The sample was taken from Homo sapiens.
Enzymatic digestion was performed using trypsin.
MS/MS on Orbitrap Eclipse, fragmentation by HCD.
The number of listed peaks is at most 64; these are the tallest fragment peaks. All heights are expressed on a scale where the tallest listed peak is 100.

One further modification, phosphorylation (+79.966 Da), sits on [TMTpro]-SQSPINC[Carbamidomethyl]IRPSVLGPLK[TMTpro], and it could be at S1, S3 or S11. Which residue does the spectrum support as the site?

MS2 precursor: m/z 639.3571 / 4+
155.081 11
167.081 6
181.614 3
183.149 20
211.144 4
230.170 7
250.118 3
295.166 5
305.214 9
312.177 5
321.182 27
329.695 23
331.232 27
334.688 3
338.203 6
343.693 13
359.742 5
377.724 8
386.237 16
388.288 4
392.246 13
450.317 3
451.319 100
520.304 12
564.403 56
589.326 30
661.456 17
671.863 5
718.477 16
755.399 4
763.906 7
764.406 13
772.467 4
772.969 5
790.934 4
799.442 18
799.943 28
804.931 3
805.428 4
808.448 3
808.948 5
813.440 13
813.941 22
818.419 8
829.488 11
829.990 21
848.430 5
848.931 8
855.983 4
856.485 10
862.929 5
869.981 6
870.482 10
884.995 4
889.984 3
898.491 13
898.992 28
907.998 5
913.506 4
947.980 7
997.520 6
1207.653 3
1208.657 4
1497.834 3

Localization to S3 is in line with b1 at 392.246 and b2 at 520.304; localization to S1 is not. y11 2+ at 772.467 and y12 2+ at 829.488 will fit S3 but will not fit S11. Assigned site S3: [TMTpro]-SQS[Phospho]PINC[Carbamidomethyl]IRPSVLGPLK[TMTpro].

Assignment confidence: very high
Fragment annotation: internal-GP = 155.081, internal-PI-CO = 183.149, internal-PI = 211.144, intact tag = 305.214, y3 2+ = 331.232, y4 2+ = 359.742, b1 = 392.246, y1 = 451.319, b2 = 520.304, y2 = 564.403, b3-H3PO4 = 589.326, y3 = 661.456, b9-H3PO4 2+ = 671.863, y4 = 718.477, b11-H3PO4 2+ = 763.906, b11-H3PO4 2+ iso1 = 764.406, y11 2+ = 772.467, y11 2+ iso1 = 772.969, b12-H3PO4 2+ = 813.440, b12-H3PO4 2+ iso1 = 813.941, y12 2+ = 829.488, y12 2+ iso1 = 829.990, b13-H3PO4 2+ = 869.981, b13-H3PO4 2+ iso1 = 870.482, b14-H3PO4 2+ = 898.491, b6-H3PO4 = 913.506